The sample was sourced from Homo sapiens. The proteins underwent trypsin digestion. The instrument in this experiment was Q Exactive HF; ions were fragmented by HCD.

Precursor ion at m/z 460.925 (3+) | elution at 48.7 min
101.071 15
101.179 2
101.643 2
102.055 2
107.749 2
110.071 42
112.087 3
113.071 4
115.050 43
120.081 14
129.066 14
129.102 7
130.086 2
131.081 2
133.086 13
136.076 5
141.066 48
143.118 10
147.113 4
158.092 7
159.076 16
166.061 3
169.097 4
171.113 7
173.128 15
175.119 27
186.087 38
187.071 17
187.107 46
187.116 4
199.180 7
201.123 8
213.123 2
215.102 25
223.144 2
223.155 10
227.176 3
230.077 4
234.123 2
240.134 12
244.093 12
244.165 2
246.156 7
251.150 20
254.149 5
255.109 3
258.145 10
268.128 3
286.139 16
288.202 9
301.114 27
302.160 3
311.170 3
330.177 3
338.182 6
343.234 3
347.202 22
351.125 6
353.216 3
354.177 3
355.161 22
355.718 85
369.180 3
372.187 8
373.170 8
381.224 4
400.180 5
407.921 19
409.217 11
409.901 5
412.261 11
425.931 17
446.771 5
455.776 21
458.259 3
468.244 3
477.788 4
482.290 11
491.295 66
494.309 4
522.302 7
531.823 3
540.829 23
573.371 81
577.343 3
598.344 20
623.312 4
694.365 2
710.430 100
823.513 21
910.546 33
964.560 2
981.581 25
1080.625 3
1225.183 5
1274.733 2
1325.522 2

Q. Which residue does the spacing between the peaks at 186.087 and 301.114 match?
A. Observed difference: 115.027. Matching residue: aspartate (D). Residue mass: 115.027.

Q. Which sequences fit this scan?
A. GGADVASIHLLTAR
Probability: 99%

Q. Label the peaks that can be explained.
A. 101.071 internal GA-CO | 110.071 imm. H | 112.087 imm. R-NH3 | 115.050 b_2 | 129.066 internal GA | 131.081 internal AS-CO | 141.066 internal AS-H2O | 143.118 internal VA-CO | 158.092 a_3 | 159.076 internal AS | 171.113 internal VA | 173.128 internal SI-CO | 175.119 y_1 | 186.087 b_3 | 187.071 internal AD | 187.107 internal DV-CO | 199.180 internal LL-CO | 201.123 internal SI | 215.102 internal DV | 223.155 internal IH-CO | 227.176 internal LL | 240.134 internal VAS-H2O | 244.093 internal GAD | 246.156 y_2 | 251.150 internal IH | 258.145 internal VAS | 286.139 internal ADV | 301.114 b_4 | 330.177 y_3-NH3 | 338.182 internal SIH | 347.202 y_3 | 355.718 y_6++ | 372.187 a_5 | 373.170 internal DVAS | 400.180 b_5 | 409.217 internal ASIH | 412.261 y_7++ | 446.771 y_8-H2O++ | 455.776 y_8++ | 482.290 y_9-H2O++ | 491.295 y_9++ | 531.823 y_10-H2O++ | 540.829 y_10++ | 573.371 y_5 | 598.344 y_11++ | 710.430 y_6 | 823.513 y_7 | 910.546 y_8 | 964.560 y_9-NH3 | 981.581 y_9